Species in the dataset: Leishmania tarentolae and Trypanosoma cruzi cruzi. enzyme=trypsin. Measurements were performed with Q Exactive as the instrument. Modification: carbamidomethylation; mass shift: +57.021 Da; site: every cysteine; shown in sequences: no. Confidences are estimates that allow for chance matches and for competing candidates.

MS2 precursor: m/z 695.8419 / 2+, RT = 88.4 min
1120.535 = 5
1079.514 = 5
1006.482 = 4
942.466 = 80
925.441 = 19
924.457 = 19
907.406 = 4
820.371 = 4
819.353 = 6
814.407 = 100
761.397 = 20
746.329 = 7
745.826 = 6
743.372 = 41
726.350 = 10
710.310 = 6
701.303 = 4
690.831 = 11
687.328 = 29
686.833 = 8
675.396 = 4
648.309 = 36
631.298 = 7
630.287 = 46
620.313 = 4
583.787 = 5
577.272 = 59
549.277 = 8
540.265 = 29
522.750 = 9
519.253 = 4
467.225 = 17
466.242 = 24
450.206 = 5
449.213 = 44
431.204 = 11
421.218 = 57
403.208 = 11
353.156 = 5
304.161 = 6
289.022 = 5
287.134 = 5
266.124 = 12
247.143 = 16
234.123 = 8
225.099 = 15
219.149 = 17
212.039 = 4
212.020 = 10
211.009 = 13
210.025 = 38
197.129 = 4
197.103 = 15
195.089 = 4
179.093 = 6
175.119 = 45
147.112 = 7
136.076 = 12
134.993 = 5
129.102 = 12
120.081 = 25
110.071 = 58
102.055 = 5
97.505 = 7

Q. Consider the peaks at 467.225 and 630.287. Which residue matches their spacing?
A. The separation is 163.062, consistent with tyrosine (Y) at residue mass 163.063.

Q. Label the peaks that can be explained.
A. y6 at 814.41, y7 at 942.47, b5 at 577.27, Imm-H at 110.07, a4 at 421.22, y4 at 630.29, y1 at 175.12, b4 at 449.21, y5 at 743.37, b6 at 648.31, precursor-NH3++ at 687.33, y8++ at 540.27, internal-LSHQ at 466.24, b7 at 761.40, y7-NH3 at 925.44, b8 at 924.46, y3 at 467.23, internal-SH at 225.10, internal-SH-CO at 197.10, internal-HQ at 266.12, Imm-Y at 136.08, b4-H2O at 431.20, y5-NH3 at 726.35, a5 at 549.28, precursor-H2O++ at 686.83, y2 at 304.16, y9++ at 583.79, y2-NH3 at 287.13, Imm-E at 102.06, internal-SHQ at 353.16, a2 at 197.13, a6 at 620.31

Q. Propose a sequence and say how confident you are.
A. (pyro)-QLSHQALYYER (confidence 0.99)

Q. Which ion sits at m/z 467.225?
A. The peak at m/z 467.225 is the ion y3, which here means the last 3 residues (YER), charge 1+.